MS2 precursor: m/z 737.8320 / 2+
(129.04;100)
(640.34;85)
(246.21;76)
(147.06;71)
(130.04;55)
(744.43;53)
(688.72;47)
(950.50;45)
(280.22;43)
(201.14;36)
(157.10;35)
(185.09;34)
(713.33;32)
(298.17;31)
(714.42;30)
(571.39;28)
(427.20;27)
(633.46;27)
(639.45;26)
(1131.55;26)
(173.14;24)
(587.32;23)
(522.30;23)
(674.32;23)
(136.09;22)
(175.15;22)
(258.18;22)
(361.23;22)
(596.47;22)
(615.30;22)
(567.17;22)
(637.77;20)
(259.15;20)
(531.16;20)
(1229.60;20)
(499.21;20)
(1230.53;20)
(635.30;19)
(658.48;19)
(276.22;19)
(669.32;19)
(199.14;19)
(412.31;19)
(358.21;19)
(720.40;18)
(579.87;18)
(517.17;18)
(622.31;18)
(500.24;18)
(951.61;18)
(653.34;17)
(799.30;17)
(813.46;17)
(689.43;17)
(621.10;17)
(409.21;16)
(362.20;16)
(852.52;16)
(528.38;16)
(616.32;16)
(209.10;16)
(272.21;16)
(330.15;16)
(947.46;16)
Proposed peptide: SPLEHS(ph)PSQADVK
Conf.: 98%
Elemental formula: C59H96N17O25P; Precursor mass error: -0.4 ppm; Intensity explained: 41%; Bond coverage: 7 of 12; Precursor neutral mass: 1473.649 Da
Explained peaks: 129.04: y1-H2O, 246.21: y2, 147.06: y1, 744.43: y7, 688.72: p-H3PO4^2, 950.50: y9-H3PO4, 280.22: b3-H2O, 157.10: a2, 185.09: b2, 713.33: b6-H2O, 298.17: b3, 427.20: b4, 1131.55: b11-H3PO4, 361.23: y3, 1229.60: b11, 951.61: y9-H3PO4 M+1, 813.46: y8-H3PO4, 409.21: b4-H2O

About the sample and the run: Sample source (organism): Mus musculus. Which instrument? Orbitrap Fusion Lumos. Fragments were measured at unit resolution, so match them within 0.5 m/z.